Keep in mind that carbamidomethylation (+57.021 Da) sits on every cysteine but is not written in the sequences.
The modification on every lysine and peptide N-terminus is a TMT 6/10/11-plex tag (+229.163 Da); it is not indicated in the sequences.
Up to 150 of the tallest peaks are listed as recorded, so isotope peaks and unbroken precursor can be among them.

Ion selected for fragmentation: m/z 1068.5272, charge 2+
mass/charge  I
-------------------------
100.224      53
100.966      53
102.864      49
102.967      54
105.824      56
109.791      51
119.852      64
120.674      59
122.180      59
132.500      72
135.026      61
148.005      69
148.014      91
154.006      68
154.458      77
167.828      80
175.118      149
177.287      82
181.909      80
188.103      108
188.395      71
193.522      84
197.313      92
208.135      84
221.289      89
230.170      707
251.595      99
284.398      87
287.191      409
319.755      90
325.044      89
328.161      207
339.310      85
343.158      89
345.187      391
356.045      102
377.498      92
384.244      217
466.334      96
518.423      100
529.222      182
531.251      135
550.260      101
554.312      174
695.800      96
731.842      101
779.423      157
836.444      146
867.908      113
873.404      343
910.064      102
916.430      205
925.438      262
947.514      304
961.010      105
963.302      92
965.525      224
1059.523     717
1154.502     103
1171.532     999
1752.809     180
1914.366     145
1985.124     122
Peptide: no peptide assigned
Neutral mass: 2135.040 Da

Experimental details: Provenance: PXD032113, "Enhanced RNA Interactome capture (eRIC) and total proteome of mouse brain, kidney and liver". The material is from Mus musculus. Experimental condition: strain: C57BL/6J; genotype: wild type. The protein sample was treated with trypsin for digestion. Data acquired on Orbitrap Fusion Lumos.